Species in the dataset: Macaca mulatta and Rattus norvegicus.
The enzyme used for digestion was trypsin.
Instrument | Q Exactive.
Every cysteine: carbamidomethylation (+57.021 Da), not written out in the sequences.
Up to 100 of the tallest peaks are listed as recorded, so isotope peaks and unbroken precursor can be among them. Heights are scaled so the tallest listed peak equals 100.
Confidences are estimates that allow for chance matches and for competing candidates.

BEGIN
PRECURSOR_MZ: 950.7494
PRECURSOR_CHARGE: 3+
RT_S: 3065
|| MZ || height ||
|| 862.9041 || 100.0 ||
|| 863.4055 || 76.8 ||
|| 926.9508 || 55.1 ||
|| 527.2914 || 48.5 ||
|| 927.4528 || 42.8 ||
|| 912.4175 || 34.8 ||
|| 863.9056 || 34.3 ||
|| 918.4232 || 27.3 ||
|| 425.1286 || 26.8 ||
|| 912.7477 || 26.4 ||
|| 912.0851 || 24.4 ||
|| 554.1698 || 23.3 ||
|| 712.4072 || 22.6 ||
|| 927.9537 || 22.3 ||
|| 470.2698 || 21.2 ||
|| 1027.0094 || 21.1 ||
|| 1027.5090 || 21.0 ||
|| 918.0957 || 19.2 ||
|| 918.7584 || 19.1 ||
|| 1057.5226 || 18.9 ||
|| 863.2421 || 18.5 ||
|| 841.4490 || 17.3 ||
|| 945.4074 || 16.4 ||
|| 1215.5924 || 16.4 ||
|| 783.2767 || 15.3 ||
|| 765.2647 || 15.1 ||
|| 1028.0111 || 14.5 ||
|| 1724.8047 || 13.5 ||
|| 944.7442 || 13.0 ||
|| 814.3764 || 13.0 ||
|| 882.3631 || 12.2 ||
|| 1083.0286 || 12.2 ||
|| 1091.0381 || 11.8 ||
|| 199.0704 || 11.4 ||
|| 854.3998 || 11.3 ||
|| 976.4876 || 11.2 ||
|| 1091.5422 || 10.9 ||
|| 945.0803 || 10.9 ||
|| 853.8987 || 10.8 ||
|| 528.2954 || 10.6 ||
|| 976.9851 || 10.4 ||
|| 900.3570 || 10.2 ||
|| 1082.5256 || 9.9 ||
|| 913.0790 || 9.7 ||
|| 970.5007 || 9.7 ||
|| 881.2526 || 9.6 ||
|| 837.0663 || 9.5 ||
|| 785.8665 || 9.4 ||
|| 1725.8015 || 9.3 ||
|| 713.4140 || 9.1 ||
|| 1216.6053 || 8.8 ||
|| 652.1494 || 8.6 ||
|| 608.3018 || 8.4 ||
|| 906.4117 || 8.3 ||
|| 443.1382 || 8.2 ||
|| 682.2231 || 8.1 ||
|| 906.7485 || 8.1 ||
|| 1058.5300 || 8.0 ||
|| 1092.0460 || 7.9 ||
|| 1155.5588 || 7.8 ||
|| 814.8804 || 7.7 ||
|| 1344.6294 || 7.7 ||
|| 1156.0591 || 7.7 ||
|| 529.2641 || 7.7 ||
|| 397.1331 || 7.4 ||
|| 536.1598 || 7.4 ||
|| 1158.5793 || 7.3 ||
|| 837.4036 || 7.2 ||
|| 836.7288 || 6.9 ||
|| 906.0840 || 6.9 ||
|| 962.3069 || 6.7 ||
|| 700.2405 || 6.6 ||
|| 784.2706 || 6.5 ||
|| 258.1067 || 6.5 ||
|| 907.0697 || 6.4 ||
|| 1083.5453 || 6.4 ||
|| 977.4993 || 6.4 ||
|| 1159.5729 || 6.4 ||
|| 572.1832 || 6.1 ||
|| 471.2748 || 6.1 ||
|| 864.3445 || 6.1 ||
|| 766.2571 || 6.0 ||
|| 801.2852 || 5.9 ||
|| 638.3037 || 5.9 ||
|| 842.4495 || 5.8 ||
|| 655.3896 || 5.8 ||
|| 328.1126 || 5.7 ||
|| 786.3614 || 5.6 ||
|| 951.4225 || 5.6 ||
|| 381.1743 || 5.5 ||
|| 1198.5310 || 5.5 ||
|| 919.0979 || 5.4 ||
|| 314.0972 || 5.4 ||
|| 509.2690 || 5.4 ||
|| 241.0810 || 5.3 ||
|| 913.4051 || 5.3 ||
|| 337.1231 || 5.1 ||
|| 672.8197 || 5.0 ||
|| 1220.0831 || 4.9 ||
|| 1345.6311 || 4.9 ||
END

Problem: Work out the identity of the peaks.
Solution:
y17++	862.9041
y17++ iso1	863.4055
y18++	926.9508
y5+	527.2914
y18++ iso1	927.4528
y17++ iso2	863.9056
y7+	712.4072
y18++ iso2	927.9537
y4+	470.2698
y20++	1027.0094
y20++ iso1	1027.5090
y10+	1057.5226
y8+	841.4490
p-H2O+++ iso2	945.4074
y12+	1215.5924
y20++ iso2	1028.0111
y17+	1724.8047
p-H2O+++	944.7442
y16++	814.3764
y21-NH3++ iso1	1083.0286
y21++	1091.0381
y17-H2O++ iso1	854.3998
y19++	976.4876
y21++ iso1	1091.5422
p-H2O+++ iso1	945.0803
y17-H2O++	853.8987
y5+ iso1	528.2954
y19++ iso1	976.9851
b8-H3PO4+	900.3570
y21-NH3++	1082.5256
b7-H2O+	881.2526
y15++	785.8665
y17+ iso1	1725.8015
y7+ iso1	713.4140
y12+ iso1	1216.6053
b5-H2O+	652.1494
y12++	608.3018
b4-H3PO4+	443.1382
y10+ iso1	1058.5300
y21++ iso2	1092.0460
y22++	1155.5588
y16++ iso1	814.8804
y13+	1344.6294
y22++ iso1	1156.0591
y10++	529.2641
y11+	1158.5793
b6-H3PO4+	700.2405
EQ internal	258.1067
y11+ iso1	1159.5729
b5-H3PO4+	572.1832
y4+ iso1	471.2748
b7-H3PO4+	801.2852
y8+ iso1	842.4495
y6+	655.3896
y15++ iso1	786.3614
PGPE internal	381.1743
b3-H3PO4+	314.0972
y13++	672.8197
y23++	1220.0831
y13+ iso1	1345.6311

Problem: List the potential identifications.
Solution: EDS[Phospho]EEQTVKPGPEEGTSEEGKGPPTR [0.99]

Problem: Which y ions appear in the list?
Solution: y4, y5, y6, y7, y8, y10, y11, y12, y13, y15, y16, y17, y18, y19, y20, y21, y22 and y23.

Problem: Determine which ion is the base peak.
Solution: The peak at m/z 862.9041 is the ion y17++, which here means the last 17 residues (PGPEEGTSEEGKGPPTR), charge 2+.

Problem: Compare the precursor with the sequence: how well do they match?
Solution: Theoretical m/z = 950.7486, thus error = +0.8 ppm.